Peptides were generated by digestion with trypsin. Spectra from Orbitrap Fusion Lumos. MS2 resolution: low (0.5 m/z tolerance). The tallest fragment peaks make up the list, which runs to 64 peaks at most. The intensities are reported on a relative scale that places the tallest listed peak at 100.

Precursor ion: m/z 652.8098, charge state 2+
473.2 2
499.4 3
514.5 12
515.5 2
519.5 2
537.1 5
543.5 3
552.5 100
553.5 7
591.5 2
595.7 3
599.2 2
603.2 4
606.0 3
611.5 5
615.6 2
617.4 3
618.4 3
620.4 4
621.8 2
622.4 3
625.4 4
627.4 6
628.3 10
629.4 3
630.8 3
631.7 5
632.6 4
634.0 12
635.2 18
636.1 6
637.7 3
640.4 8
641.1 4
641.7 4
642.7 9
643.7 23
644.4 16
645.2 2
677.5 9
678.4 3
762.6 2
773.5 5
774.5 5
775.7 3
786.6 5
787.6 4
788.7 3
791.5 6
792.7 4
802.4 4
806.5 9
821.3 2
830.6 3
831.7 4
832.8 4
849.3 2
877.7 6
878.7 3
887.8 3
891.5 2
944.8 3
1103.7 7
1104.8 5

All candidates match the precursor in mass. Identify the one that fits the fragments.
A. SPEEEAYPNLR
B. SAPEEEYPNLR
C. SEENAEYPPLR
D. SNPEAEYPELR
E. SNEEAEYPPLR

Choice D, SNPEAEYPELR. Count the b and y ions that match: 3 for A, 5 for B, 2 for C, 9 for D and 4 for E.

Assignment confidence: firm, 99%
Peak labels: y4 514.5; y5 677.5; y6 806.5; y7 877.7; y9 1103.7; y9(2+) 552.5; b5 499.4; b6 628.3; b7 791.5; b7-H2O 773.5; y4 13C 515.5; b6 13C 629.4; y5 13C 678.4; y7 13C 878.7; y9 13C 1104.8